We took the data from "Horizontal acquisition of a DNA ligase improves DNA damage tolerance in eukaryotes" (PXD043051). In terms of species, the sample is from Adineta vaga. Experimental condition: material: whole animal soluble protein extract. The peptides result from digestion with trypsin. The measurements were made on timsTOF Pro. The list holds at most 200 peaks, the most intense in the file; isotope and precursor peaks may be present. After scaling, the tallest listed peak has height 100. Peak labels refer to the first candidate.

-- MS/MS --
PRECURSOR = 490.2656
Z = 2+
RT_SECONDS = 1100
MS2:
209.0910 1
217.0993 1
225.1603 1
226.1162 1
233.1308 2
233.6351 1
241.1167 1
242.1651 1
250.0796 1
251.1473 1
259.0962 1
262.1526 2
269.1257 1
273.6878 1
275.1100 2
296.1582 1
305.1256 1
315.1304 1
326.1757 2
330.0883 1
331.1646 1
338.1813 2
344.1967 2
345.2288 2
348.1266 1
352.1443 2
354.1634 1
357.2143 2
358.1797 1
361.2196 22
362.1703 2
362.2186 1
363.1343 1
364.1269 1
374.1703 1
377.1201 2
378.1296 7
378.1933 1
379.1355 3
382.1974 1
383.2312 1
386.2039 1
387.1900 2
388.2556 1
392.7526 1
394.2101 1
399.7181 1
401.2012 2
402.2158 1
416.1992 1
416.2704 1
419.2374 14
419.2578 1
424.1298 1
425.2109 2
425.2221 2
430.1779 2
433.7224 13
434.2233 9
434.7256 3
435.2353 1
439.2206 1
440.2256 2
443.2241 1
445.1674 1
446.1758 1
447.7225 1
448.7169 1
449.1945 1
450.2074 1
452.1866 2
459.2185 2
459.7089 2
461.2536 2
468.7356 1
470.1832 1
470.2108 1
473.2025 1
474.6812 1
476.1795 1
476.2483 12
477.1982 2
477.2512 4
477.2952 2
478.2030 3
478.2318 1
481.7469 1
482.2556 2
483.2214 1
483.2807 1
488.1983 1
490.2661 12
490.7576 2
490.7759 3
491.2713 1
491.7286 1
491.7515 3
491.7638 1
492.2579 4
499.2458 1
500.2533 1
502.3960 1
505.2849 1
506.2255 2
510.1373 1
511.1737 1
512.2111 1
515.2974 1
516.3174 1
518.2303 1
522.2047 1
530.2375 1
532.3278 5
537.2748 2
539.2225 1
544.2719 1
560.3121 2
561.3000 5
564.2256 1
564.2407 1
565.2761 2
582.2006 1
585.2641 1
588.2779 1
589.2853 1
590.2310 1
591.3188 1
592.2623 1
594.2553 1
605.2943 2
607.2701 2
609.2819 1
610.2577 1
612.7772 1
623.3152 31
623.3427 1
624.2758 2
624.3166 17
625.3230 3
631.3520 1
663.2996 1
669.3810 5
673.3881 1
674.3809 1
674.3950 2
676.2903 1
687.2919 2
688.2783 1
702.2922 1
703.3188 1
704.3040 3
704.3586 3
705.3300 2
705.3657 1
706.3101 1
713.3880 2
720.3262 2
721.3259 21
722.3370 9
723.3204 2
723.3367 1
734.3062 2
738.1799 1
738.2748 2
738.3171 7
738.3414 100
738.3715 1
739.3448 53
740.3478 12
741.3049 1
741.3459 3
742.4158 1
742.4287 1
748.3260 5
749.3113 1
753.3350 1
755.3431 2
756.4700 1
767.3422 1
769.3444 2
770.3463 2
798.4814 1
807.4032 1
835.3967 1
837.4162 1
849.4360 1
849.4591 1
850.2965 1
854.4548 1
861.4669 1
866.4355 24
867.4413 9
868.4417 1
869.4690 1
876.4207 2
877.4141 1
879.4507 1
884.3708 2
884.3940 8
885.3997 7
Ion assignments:
- y2, 262.1526
- y3, 361.2196
- y4, 476.2483
- y5, 623.3152
- y6, 738.3414
- y7, 866.4355
- y7 2+, 433.7224
- b3, 357.2143
- y3-NH3, 344.1967
- y4-NH3, 459.2185
- y6-H2O, 720.3262
- y7-NH3 2+, 425.2109
- b2-NH3, 225.1603
- parent-NH3 2+, 481.7469
- parent 2+, 490.2661
- int FDV, 362.1703
- int DFD, 378.1296
- int DFDV, 477.1982
- int KDFD, 506.2255
- int DFD isotope, 379.1355
- y7 2+ isotope, 434.2233
- y7 2+ 2nd isotope, 434.7256
- y4 isotope, 477.2512
- y5 isotope, 624.3166
- y5 2nd isotope, 625.3230
- y6 isotope, 739.3448
- y6 2nd isotope, 740.3478
- y6 3rd isotope, 741.3459
- y7 isotope, 867.4413
- y7 2nd isotope, 868.4417
Candidates, best first:
1. LKDFDVSR (confidence 99%)
Mods: none
Chemical formula: C43H70N12O14
Calculated monoisotopic mass: 978.5134 Da
Error: +3.3 ppm
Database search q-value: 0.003
Observed mass: 978.517 Da